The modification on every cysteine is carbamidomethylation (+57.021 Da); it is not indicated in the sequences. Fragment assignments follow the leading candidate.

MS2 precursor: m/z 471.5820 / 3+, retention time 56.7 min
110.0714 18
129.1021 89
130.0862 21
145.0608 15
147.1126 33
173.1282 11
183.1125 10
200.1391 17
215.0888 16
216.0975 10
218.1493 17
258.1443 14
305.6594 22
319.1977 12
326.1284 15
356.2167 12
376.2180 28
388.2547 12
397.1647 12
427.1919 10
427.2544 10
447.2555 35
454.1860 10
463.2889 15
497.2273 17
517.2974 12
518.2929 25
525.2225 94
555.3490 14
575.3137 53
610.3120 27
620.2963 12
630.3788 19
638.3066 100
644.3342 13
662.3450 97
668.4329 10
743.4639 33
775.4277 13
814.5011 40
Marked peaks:
| m/z | ion |
|---|---|
| 147.11 | y1 +K |
| 218.15 | y2 +A |
| 319.20 | y3 +T |
| 376.22 | y4 +G |
| 447.26 | y5 +A |
| 518.29 | y6 +A |
| 575.31 | y7 +G |
| 662.35 | y8 +S |
| 775.43 | y9 +I |
| 326.13 | b3 +MGH |
| 397.16 | b4 +A |
| 454.19 | b5 +G |
| 525.22 | b6 +A |
| 638.31 | b7 +I |
| 129.10 | y1-18 |
| 130.09 | y1-17 |
| 200.14 | y2-18 |
| 644.33 | y8-18 |
| 620.30 | b7-18 |
| 497.23 | a6 |
| 610.31 | a7 |
| 145.06 | internal SG |
| 216.10 | internal SGA |
| 258.14 | internal ISG |
| 110.07 | immonium H |
Shortlist: {"MGHAGAIISGAAGTAK": "99%"}
Modified residues: none; Theoretical neutral mass: 1411.7242 Da; Matched intensity: 76%; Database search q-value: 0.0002; Precursor neutral mass: 1411.724 Da

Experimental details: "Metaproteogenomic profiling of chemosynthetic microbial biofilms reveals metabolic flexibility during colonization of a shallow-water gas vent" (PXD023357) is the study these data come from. Experimental condition: organism: microbial mat metagenome (Epsilon- and Gammaproteobacteria); material: filamentous microbial biofilm; setting: shallow-water marine gas vent, about 3 m depth; extract: total protein, Laemmli buffer and urea, in-gel trypsin digest; method: label-free nanoLC-MS/MS, C18, Q Exactive HF, data-dependent acquisition. The enzyme used for digestion was trypsin.